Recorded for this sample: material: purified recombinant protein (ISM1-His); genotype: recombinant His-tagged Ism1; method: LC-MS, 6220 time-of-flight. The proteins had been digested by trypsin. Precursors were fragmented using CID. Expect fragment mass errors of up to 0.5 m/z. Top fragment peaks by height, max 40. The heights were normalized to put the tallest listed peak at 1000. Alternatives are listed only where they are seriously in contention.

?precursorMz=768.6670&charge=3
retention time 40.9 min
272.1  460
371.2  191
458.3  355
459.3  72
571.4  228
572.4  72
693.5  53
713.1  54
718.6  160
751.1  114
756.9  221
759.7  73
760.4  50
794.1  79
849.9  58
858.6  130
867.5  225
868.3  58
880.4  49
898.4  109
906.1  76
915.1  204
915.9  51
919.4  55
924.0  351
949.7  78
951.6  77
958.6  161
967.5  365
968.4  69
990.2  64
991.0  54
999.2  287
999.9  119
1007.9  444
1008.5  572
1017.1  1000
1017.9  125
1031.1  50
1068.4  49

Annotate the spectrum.
272.1 y(2) +PR | 371.2 y(3) +V | 458.3 y(4) +S | 571.4 y(5) +L | 718.6 y(6) +F | 919.4 y(8) +SN | 713.1 y(13)^2 | 1031.1 y(18)^2 | 880.4 b(7) | 1068.4 b(9) +ST | 693.5 b(12)^2 +SDD | 867.5 b(15)^2 +SNF | 924.0 b(16)^2 +L | 967.5 b(17)^2 +S | 1017.1 b(18)^2 +V | 915.1 b(16)-H2O^2 | 958.6 b(17)-H2O^2 | 1007.9 b(18)-H2O^2 | 858.6 b(15)-H2O^2 or b(15)-NH3^2 | 459.3 y(4) M+1 | 572.4 y(5) M+1

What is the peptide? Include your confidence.
#1 DQDDKYDSTSDDSNFLSVPR 99%

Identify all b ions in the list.
b7, b9, b12, b15, b16, b17 and b18.